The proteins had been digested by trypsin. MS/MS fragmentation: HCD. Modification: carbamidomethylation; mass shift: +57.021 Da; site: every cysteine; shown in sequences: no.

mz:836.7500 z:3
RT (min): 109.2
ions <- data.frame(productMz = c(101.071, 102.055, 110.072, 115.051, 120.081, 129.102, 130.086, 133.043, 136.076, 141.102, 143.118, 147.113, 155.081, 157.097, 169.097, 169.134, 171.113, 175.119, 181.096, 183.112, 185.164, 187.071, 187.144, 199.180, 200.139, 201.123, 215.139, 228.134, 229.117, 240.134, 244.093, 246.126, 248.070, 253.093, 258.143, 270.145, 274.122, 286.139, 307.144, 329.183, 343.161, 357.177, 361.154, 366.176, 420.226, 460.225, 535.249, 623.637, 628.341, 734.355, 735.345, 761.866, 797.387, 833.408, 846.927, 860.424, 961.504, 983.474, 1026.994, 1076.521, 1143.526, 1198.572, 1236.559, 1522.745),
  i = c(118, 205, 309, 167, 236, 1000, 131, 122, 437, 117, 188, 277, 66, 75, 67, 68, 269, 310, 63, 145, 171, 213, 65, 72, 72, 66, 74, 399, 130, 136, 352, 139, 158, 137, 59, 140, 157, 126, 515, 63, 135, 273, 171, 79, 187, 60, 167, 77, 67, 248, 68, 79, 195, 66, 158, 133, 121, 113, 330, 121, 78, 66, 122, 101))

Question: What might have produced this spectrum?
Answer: LGGEVSCLVAGTKCDKVAQDLCK
ID confidence: high, 99%

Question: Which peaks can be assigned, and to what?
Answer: 101.07 (Imm-Q), 102.06 (Imm-E), 129.10 (y1-H2O), 130.09 (y1-NH3), 133.04 (Imm-C(cam)), 143.12 (a2), 147.11 (y1), 171.11 (b2), 200.14 (a3), 228.13 (b3), 244.09 (internal-GGE), 286.14 (internal-GEV), 307.14 (y2), 329.18 (a4), 343.16 (internal-GGEV), 357.18 (b4), 361.15 (internal-SCL), 420.23 (y3), 535.25 (y4), 734.36 (y6), 761.87 (y13++), 797.39 (y14++), 833.41 (y7), 846.93 (y15++), 961.50 (y8), 983.47 (y17++), 1026.99 (y18++), 1076.52 (y9), 1236.56 (y10), 1522.75 (y13)

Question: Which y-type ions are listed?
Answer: y1, y2, y3, y4, y6, y7, y8, y9, y10, y13, y14, y15, y17 and y18.

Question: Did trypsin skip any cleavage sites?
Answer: 2 skipped, after K13 and K16.